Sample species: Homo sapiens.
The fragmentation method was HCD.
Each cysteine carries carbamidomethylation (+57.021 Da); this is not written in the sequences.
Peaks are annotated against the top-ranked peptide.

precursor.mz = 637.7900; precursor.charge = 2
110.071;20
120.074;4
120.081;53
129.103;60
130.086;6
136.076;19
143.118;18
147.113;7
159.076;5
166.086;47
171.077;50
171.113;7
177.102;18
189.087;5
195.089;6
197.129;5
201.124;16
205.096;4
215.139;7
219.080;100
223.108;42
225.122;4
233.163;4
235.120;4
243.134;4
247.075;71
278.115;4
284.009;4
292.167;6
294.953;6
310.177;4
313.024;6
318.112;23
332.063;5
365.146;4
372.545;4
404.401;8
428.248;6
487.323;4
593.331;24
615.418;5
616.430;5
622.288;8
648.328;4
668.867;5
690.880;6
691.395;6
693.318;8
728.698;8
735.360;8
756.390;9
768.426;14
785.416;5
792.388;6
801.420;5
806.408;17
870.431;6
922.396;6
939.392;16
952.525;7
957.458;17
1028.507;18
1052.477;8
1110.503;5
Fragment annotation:
120.081 Imm-F
136.076 Imm-Y
143.118 int LG-CO
159.076 int AS
166.086 y1+
171.113 int LG
205.096 y2-H2O+
215.139 int EL-CO
219.080 a2+
223.108 y2+
225.122 int EL-H2O
243.134 int EL
247.075 b2+
278.115 int NY
292.167 int YK
318.112 b3+
365.146 int SNY
428.248 int KELG
593.331 y5+
756.390 y6+
870.431 y7+
939.392 b8+
957.458 y8+
1028.507 y9+
1052.477 b9+
Peptide: DMASNYKELGF, probability 0.99
Mods: none
Elemental formula: C56H83N13O19S
Share of listed intensity explained: 58%
Order taken from the database: D1-M2, K7-E8